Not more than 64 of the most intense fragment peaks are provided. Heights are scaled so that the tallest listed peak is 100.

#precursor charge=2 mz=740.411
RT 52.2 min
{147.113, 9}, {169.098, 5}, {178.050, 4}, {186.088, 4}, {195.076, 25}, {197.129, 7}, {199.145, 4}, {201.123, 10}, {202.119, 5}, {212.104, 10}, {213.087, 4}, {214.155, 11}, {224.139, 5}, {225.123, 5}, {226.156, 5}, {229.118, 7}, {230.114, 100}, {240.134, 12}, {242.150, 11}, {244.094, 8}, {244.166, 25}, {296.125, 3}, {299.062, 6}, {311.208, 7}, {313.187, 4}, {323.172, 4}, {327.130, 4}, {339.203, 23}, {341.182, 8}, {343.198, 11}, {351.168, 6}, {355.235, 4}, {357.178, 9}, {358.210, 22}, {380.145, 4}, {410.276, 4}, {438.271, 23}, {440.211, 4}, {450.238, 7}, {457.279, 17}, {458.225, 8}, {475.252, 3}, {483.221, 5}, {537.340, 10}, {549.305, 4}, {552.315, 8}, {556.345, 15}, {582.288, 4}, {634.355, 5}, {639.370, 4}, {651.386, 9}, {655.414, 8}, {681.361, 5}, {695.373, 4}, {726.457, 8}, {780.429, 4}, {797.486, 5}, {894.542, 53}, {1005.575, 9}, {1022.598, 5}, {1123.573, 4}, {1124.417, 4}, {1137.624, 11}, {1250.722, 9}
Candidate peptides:
#1 TQLDQPAAVVVNPK [99%]
Elemental formula: C65H110N18O21; Taxon: Equus caballus; Order not shown by the fragments: T1-Q2
What each peak is: 147.113 y(1), 244.166 y(2), 358.210 y(3), 457.279 y(4), 556.345 y(5), 655.414 y(6), 726.457 y(7), 797.486 y(8), 894.542 y(9), 1022.598 y(10), 1137.624 y(11), 1250.722 y(12), 230.114 b(2), 343.198 b(3), 458.225 b(4), 226.156 y(2)-H2O, 341.182 y(3)-NH3, 1005.575 y(10)-NH3, 212.104 b(2)-H2O, 213.087 b(2)-NH3, 440.211 b(4)-H2O, 202.119 a(2), 169.098 PA internal, 199.145 VV internal, 201.123 LD-CO internal, 214.155 QL-CO internal, 229.118 LD internal, 240.134 PAA internal, 242.150 QL internal, 244.094 DQ internal, 313.187 VVN internal, 339.203 PAAV internal, 357.178 QLD internal, 438.271 PAAVV internal, 537.340 PAAVVV internal

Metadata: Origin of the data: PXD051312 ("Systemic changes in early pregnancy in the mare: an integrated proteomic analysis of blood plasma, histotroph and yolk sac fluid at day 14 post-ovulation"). The sample derives from Equus caballus. The proteins underwent trypsin digestion. Fragmentation = HCD.